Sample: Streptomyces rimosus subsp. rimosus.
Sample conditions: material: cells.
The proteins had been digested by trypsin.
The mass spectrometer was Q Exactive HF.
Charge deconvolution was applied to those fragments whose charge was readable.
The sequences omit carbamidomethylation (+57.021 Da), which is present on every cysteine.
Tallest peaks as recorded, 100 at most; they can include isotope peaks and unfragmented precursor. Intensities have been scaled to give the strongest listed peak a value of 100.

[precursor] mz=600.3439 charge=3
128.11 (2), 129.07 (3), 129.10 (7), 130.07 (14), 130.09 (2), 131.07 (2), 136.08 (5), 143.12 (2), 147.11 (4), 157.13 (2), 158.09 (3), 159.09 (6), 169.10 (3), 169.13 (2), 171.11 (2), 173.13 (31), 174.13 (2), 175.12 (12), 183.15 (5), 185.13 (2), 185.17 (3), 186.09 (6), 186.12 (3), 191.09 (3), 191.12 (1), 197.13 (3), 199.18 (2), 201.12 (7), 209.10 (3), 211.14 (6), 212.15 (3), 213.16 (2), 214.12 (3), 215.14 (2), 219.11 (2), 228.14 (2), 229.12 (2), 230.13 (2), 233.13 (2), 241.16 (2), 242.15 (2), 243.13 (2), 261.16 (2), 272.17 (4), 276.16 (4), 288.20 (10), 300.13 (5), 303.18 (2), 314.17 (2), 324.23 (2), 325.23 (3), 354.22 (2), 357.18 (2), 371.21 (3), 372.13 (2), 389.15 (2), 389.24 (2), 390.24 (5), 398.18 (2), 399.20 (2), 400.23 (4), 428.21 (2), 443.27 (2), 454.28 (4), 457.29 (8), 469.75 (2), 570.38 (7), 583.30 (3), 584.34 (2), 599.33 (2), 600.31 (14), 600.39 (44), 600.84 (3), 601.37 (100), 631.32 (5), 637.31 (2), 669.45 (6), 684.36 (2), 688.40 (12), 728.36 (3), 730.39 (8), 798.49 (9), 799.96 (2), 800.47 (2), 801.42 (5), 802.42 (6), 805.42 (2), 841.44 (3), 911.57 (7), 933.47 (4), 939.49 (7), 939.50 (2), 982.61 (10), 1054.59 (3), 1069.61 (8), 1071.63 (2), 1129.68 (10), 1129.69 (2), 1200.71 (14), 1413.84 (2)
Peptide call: TVGQNVAFALEVIGKPR
Estimated confidence: 99%
PTMs: none | Monoisotopic mass: 1798.0101 Da | Precursor mass error: -0.1 ppm | Matched intensity: 25% | Backbone bonds with an ion: 12 of 16 | Protein: Cell division ATP-binding protein FtsE (ftsE, A0ABY3Z5U8) | Protein positions: 96-112 | Observed mass: 1798.010 Da | Order not fixed by the main ion series: T1-V2, G3-Q4, N5-V6, G14-K15
Peak annotations: 158.09 y1-NH3 | 173.13 a2 | 174.13 a2+i | 175.12 y1 | 201.12 b2 | 272.17 y2 | 300.13 internal GQN | 314.17 internal ALE | 457.29 y4 | 570.38 y5 | 669.45 y6 | 798.49 y7 | 799.96 y15^2 | 911.57 y8 | 982.61 y9 | 1129.68 y10 | 1200.71 y11 | 1413.84 y13